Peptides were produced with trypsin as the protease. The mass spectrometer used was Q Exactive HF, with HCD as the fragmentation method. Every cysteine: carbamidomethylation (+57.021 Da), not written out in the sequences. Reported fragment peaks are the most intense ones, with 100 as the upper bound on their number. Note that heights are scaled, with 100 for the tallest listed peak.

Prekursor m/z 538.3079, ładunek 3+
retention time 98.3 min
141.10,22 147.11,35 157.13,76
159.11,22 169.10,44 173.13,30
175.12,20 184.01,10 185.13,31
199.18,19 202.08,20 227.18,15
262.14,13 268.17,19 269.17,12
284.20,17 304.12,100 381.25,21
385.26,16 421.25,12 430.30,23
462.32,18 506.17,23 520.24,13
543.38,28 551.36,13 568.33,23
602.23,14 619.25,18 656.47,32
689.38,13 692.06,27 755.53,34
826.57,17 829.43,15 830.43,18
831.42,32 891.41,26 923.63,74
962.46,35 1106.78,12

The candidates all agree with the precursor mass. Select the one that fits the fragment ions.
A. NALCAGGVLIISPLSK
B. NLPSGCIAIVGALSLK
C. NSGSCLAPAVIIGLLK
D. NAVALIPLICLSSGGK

Result: C, NSGSCLAPAVIIGLLK. The b and y ions that match come to 1 for A, 1 for B, 11 for C and 1 for D.

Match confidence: confident
Matched peaks: 147.11 -> y1 +K, 430.30 -> y4 +GLL, 543.38 -> y5 +I, 656.47 -> y6 +I, 755.53 -> y7 +V, 826.57 -> y8 +A, 923.63 -> y9 +P, 462.32 -> y9^2, 202.08 -> b2 +NS, 506.17 -> b5 +GSC, 619.25 -> b6 +L, 602.23 -> b6-NH3, 268.17 -> int. PAV, 284.20 -> int. AVI, 381.25 -> int. PAVI